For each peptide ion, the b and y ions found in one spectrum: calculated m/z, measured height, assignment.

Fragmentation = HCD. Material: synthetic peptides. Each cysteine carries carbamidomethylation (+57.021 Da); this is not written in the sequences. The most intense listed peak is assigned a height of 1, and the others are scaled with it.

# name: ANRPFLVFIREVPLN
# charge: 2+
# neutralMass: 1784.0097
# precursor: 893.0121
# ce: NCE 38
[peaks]
133.061(0.123) [y1];186.087(0.198) [b2];246.145(0.193) [y2];342.188(1.000) [b3];343.198(0.546) [y3];473.269(0.099) [b8^2+];600.361(0.091) [y10^2+];607.861(0.340) [b10^2+];672.383(0.307) [b11^2+];699.394(0.098) [b6];
721.917(0.123) [b12^2+];727.410(0.121) [y6];770.443(0.207) [b13^2+];798.462(0.426) [b7];826.985(0.169) [b14^2+];840.494(0.146) [y7];857.494(0.086) [y14^2+];945.531(0.339) [b8];987.562(0.162) [y8];1058.615(0.132) [b9];
1086.631(0.221) [y9];1199.715(0.109) [y10];1346.783(0.115) [y11];1443.836(0.700) [y12]
END

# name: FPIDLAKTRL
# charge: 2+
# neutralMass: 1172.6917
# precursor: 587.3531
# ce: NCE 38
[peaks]
132.102(0.102) [y1];245.128(0.206) [b2];288.203(0.018) [y2];294.695(0.016) [y5^2+];351.237(0.027) [y6^2+];358.213(0.019) [b3];389.251(0.079) [y3];408.751(0.085) [y7^2+];465.293(0.046) [y8^2+];473.239(0.059) [b4];
513.819(0.219) [y9^2+];517.346(0.184) [y4];588.383(0.485) [y5];701.467(0.502) [y6];816.494(1.000) [y7];886.503(0.033) [b8];929.578(0.479) [y8];1026.631(0.118) [y9]
END

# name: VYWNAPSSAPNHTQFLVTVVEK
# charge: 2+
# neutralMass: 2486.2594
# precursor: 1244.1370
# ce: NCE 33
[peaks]
147.113(0.378) [y1];263.139(0.438) [b2];276.155(0.635) [y2];375.224(0.870) [y3];449.218(0.507) [b3];474.292(0.326) [y4];563.261(0.489) [b4];575.340(1.000) [y5];634.298(0.953) [b5];674.408(0.231) [y6];
731.351(0.229) [b6];756.414(0.216) [y13^2+];787.492(0.133) [y7];850.894(0.148) [b15^2+];927.491(0.903) [y17^2+];934.561(0.182) [y8];963.010(0.312) [y18^2+];976.452(0.141) [b9];1020.031(0.291) [y19^2+];1062.619(0.242) [y9];
1113.071(0.236) [y20^2+];1163.667(0.229) [y10];1511.822(0.804) [y13];1553.713(0.133) [b14];1853.976(0.626) [y17]
END

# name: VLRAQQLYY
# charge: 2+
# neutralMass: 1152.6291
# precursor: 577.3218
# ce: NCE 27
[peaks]
182.081(0.250) [y1];213.160(0.017) [b2];284.682(0.007) [b5^2+];345.145(0.411) [y2];348.711(0.236) [b6^2+];369.261(0.038) [b3];405.253(0.185) [b7^2+];440.298(0.012) [b4];458.229(0.012) [y3];486.785(0.047) [b8^2+];
568.357(0.087) [b5];586.287(0.008) [y4];696.415(0.410) [b6];809.499(1.000) [b7];941.484(0.043) [y7];972.562(0.357) [b8];1054.568(0.009) [y8]
END

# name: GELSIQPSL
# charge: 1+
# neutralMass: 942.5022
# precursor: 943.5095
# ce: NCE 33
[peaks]
132.102(0.032) [y1];187.071(0.479) [b2];219.134(0.670) [y2];300.155(0.554) [b3];316.187(1.000) [y3];387.187(0.738) [b4];444.245(0.179) [y4];500.271(0.156) [b5];628.330(0.053) [b6];725.383(0.023) [b7]
END

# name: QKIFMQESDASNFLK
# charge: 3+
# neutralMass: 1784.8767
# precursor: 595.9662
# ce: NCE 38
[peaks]
147.113(1.000) [y1];204.136(0.688) [y3^2+];257.161(0.109) [b2];260.197(0.508) [y2];261.158(0.362) [y4^2+];324.681(0.042) [b5^2+];340.192(0.044) [y6^2+];370.245(0.285) [b3];388.710(0.041) [b6^2+];407.265(0.414) [y3];
517.313(0.141) [b4];521.308(0.275) [y4];608.340(0.799) [y5];648.354(0.194) [b5];679.377(0.771) [y6];690.317(0.046) [b12^2+];776.412(0.118) [b6];794.404(0.598) [y7];881.436(0.625) [y8];1010.479(0.239) [y9]
END

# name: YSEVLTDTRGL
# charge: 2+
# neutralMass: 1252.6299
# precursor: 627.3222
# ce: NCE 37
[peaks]
132.102(0.005) [y1];189.123(0.012) [y2];251.103(0.178) [b2];345.224(0.037) [y3];380.145(0.208) [b3];446.272(1.000) [y4];479.214(0.047) [b4];561.299(0.175) [y5];662.347(0.629) [y6];775.431(0.855) [y7];
874.499(0.370) [y8];1003.542(0.233) [y9];1090.574(0.223) [y10]
END

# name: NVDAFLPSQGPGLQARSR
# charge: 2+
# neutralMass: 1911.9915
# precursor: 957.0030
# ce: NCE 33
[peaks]
175.119(0.126) [y1];214.119(0.124) [b2];329.146(0.097) [b3];400.183(0.148) [b4];547.251(0.153) [b5];627.339(0.251) [y12^2+];660.335(0.058) [b6];683.881(0.071) [y13^2+];757.388(0.051) [b7];792.934(1.000) [y15^2+];
884.506(0.062) [y8];1253.671(0.165) [y12]
END

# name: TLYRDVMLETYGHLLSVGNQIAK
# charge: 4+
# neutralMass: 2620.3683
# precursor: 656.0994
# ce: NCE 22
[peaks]
147.113(0.076) [y1];215.139(0.280) [b2];408.732(0.069) [y8^2+];440.223(0.144) [b7^2+];496.765(0.182) [b8^2+];561.287(0.152) [b9^2+];581.653(0.256) [y16^3+];602.647(0.088) [b15^3+];611.810(0.115) [b10^2+];618.857(0.184) [y12^2+];
630.357(0.479) [y6];631.657(0.118) [b16^3+];658.356(0.072) [y18^3+];700.388(0.383) [y13^2+];729.425(0.089) [y7];748.399(0.247) [b6];750.912(1.000) [y14^2+];802.083(0.100) [b21^3+];803.086(0.745) [y21^3+];815.433(0.852) [y15^2+];
846.924(0.211) [b14^2+];871.975(0.572) [y16^2+];879.439(0.625) [b7];903.466(0.115) [b15^2+];992.523(0.182) [b8];996.517(0.068) [b17^2+]
END

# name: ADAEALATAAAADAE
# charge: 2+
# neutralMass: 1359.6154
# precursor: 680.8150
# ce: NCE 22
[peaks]
148.060(1.000) [y1];187.071(0.183) [b2];219.098(0.869) [y2];258.108(0.333) [b3];334.124(0.317) [y3];387.151(0.387) [b4];405.162(0.299) [y4];458.188(0.490) [b5];476.199(0.467) [y5];547.236(0.438) [y6];
571.272(0.993) [b6];618.273(0.461) [y7];642.309(0.701) [b7];719.321(0.563) [y8];743.357(0.349) [b8];790.358(0.509) [y9];814.394(0.264) [b9];885.431(0.423) [b10];903.442(0.142) [y10];956.468(0.363) [b11];
974.479(0.066) [y11];1027.505(0.196) [b12];1142.532(0.250) [b13];1213.570(0.100) [b14]
END

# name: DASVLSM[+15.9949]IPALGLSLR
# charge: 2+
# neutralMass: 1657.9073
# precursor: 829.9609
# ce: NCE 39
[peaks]
175.119(0.329) [y1];187.071(0.202) [b2];274.103(0.274) [b3];288.203(0.045) [y2];373.172(0.109) [b4];375.235(0.061) [y3];545.341(0.128) [y5];573.288(0.039) [b6];658.425(0.036) [y6];826.515(1.000) [y8];
939.599(0.203) [y9];1173.666(0.093) [y11];1286.750(0.055) [y12]
END

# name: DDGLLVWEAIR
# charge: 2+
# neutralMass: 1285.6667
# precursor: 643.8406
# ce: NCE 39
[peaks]
175.119(0.268) [y1];231.061(0.537) [b2];288.083(1.000) [b3];288.203(0.062) [y2];359.240(0.228) [y3];387.219(0.005) [y6^2+];401.167(0.230) [b4];488.283(0.153) [y4];514.251(0.036) [b5];674.362(0.731) [y5];
773.430(0.756) [y6];886.515(0.703) [y7];999.599(0.030) [y8];1056.620(0.060) [y9]
END

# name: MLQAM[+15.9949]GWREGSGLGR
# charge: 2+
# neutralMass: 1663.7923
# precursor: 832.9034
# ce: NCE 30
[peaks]
175.119(0.893) [y1];232.140(0.194) [y2];245.132(0.237) [b2];373.190(0.749) [b3];444.228(0.301) [b4];537.776(0.280) [y10^2+];546.299(1.000) [y6];675.342(0.571) [y7];1119.507(0.223) [b9];1490.688(0.171) [b14]
END